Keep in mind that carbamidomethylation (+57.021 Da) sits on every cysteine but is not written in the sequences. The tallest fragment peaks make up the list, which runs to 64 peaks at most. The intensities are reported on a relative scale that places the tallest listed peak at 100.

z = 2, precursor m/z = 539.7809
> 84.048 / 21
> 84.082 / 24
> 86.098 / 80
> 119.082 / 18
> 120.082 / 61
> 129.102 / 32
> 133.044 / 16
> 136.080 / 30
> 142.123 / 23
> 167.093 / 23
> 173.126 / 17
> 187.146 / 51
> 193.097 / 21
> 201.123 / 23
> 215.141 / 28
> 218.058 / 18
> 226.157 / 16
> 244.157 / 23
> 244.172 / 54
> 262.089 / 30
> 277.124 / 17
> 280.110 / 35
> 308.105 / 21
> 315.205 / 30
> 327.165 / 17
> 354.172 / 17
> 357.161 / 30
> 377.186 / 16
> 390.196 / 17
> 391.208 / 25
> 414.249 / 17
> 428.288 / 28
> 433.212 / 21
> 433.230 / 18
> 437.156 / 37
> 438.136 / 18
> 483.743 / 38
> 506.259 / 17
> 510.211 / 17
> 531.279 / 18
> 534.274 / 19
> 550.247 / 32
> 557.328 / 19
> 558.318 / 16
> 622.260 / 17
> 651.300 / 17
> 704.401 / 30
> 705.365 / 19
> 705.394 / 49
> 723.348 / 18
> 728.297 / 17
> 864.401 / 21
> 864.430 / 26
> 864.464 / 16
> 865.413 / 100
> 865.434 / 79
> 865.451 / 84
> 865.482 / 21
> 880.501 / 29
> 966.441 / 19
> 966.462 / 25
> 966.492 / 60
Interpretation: LTCFELAPK
Confidence in the match: 0.99
Elemental formula: C49H79N11O14S
Matched intensity: 27%
From protein: Gamma-interferon-inducible protein 16 (IFI16, Q16666)
Protein's organism: Homo sapiens
Observed mass: 1077.547 Da
Annotation: [(84.082, "imm(K-17)"), (86.098, "imm(L/I)"), (120.082, "imm(F)"), (129.102, "y1-18"), (133.044, "imm(C(cam))"), (187.146, "a2"), (215.141, "b2"), (226.157, "y2-18"), (315.205, "y3"), (357.161, "b3-18"), (428.288, "y4"), (531.279, "precursor-17^2"), (557.328, "y5"), (704.401, "y6"), (864.430, "y7")]

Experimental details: The analysed material came from Homo sapiens. The enzyme used for digestion was trypsin. Data acquired on TripleTOF 5600.